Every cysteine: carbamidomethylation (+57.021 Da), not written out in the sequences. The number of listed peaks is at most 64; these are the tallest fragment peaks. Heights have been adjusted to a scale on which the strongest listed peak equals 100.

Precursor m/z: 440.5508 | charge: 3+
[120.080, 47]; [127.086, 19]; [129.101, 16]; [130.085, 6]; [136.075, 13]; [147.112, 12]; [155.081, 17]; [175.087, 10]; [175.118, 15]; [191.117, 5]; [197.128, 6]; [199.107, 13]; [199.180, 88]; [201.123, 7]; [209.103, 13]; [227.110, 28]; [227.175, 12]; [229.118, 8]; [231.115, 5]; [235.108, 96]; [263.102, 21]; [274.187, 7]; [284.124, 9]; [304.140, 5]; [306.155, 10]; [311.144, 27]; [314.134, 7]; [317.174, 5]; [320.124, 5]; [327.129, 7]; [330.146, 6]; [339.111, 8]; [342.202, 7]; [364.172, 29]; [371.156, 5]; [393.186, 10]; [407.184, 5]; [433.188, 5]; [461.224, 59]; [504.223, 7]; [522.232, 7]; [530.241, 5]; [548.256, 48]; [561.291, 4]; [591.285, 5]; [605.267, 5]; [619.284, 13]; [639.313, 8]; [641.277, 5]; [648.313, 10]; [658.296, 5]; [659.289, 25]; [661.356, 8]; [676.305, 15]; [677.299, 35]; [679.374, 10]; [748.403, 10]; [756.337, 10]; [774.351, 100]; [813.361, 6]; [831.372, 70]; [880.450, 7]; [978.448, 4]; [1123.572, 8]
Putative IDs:
* LIDFGPESPHAH | 99%
Modified residues: none; Calculated mass: 1318.6306 Da; Intensity explained: 72%; Bonds covered: 8 of 11; Precursor neutral mass: 1318.631 Da; Peptide ends: one end was not made by the enzyme
Peak annotations: y7+ = 774.351, int. DF-CO = 235.108, a2+ = 199.180, y8+ = 831.372, y4+ = 461.224, y5+ = 548.256, immonium F = 120.080, y6+ = 677.299, y3+ = 364.172, y6-H2O+ = 659.289, int. DF = 263.102, int. GP-CO = 127.086, int. GP = 155.081, int. PESPHA = 619.284, y2-H2O+ = 209.103, b2+ = 227.175, y7-H2O+ = 756.337, int. PHA = 306.155, int. SPHA = 393.186, int. GPE = 284.124, int. ID = 229.118, int. ID-CO = 201.123, int. PES = 314.134, b3+ = 342.202, y8-H2O+ = 813.361, y6-H2O++ = 330.146, int. DFG = 320.124, y8-H2O++ = 407.184, int. GPES = 371.156, y4++ = 231.115, y5-H2O+ = 530.241, y9+ = 978.448

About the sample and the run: Sample conditions: organism: Cuerna striata; material: spermatostyles (pooled from several males); extract: SDS-PAGE gel slice, in-gel tryptic digest; fraction: gel slice 3. Proteins were cut into peptides with trypsin. Tandem mass spectra were obtained on Orbitrap Fusion Lumos.